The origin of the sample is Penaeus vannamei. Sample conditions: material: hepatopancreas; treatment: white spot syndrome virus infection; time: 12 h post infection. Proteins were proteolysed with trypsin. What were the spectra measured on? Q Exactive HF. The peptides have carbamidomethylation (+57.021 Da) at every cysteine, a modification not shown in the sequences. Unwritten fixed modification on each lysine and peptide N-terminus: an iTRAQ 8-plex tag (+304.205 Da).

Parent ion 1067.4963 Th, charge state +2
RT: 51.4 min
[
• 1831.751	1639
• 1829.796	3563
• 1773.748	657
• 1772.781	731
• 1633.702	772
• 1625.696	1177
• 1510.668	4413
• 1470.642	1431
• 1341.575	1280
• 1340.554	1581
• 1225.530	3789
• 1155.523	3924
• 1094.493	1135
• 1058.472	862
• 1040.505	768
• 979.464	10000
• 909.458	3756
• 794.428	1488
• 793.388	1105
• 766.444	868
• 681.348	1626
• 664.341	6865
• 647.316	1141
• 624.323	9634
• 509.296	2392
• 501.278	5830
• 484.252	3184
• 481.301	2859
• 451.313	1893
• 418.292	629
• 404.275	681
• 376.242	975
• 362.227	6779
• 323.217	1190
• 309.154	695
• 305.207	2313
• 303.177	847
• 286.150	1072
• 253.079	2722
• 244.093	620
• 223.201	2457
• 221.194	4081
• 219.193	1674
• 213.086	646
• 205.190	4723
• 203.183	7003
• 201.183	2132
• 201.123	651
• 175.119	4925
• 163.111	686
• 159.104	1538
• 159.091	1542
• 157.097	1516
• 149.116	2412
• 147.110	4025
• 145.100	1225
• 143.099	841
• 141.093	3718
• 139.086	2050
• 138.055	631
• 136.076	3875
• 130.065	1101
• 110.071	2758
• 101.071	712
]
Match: GFDGLDMDWEYPTQR (confident)
Mods: only the fixed ones
Formula: C88[13C]7H136N23[15N]O30S
Calculated mass: 2132.9780 Da
Matched intensity: 58%
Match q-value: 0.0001
Neutral mass: 2132.978 Da
Cleavage: one end was not made by the enzyme
Order taken from the database: P12-T13
Assigned peaks:
[
• 1831.751	1639 = ?
• 1829.796	3563 = ?
• 1773.748	657 = ?
• 1772.781	731 = y14
• 1633.702	772 = b11
• 1625.696	1177 = y13
• 1510.668	4413 = y12
• 1470.642	1431 = b10
• 1341.575	1280 = ?
• 1340.554	1581 = y10
• 1225.530	3789 = y9
• 1155.523	3924 = b8
• 1094.493	1135 = y8
• 1058.472	862 = parent-H2O^2+
• 1040.505	768 = b7
• 979.464	10000 = y7
• 909.458	3756 = b6
• 794.428	1488 = b5
• 793.388	1105 = y6
• 766.444	868 = a5
• 681.348	1626 = b4
• 664.341	6865 = y5
• 647.316	1141 = y5-NH3
• 624.323	9634 = b3
• 509.296	2392 = b2
• 501.278	5830 = y4
• 484.252	3184 = y4-NH3
• 481.301	2859 = a2
• 451.313	1893 = ?
• 418.292	629 = ?
• 404.275	681 = ?
• 376.242	975 = ?
• 362.227	6779 = b1
• 323.217	1190 = ?
• 309.154	695 = ?
• 305.207	2313 = ?
• 303.177	847 = y2
• 286.150	1072 = y2-NH3
• 253.079	2722 = ?
• 244.093	620 = ?
• 223.201	2457 = ?
• 221.194	4081 = ?
• 219.193	1674 = ?
• 213.086	646 = ?
• 205.190	4723 = ?
• 203.183	7003 = ?
• 201.183	2132 = ?
• 201.123	651 = ?
• 175.119	4925 = y1
• 163.111	686 = ?
• 159.104	1538 = ?
• 159.091	1542 = W immonium
• 157.097	1516 = ?
• 149.116	2412 = ?
• 147.110	4025 = ?
• 145.100	1225 = ?
• 143.099	841 = ?
• 141.093	3718 = ?
• 139.086	2050 = ?
• 138.055	631 = ?
• 136.076	3875 = Y immonium
• 130.065	1101 = ?
• 110.071	2758 = ?
• 101.071	712 = Q immonium
]